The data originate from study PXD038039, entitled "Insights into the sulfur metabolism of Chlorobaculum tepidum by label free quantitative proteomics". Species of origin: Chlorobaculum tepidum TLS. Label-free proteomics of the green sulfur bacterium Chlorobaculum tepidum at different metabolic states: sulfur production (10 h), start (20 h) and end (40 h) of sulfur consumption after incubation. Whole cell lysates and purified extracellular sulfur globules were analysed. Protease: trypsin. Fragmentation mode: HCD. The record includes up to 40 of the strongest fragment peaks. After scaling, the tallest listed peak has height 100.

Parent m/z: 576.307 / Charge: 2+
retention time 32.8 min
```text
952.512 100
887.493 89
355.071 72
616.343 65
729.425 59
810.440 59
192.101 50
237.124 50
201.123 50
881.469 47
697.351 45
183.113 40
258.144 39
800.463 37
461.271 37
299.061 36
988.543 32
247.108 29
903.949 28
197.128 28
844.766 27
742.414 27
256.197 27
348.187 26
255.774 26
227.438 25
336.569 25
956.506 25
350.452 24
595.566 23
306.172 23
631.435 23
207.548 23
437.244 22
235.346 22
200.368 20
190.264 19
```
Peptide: YTSAIEAQIR
Probability correct: 99%
Other contenders: none close
Modifications: none
Molecular formula: C50H82N14O17
Theoretical neutral mass: 1150.5982 Da
Explained intensity: 26%
Bonds covered: 5 of 9
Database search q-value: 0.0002
Protein: Acyltransferase, HtrB/MsbB family (CT0211, Q8KFV9)
Stretches of unproven order: E6-R10
Peak labels: 616.343 (y5), 729.425 (y6), 800.463 (y7), 887.493 (y8), 988.543 (y9), 247.108 (b2-H2O), 237.124 (a2)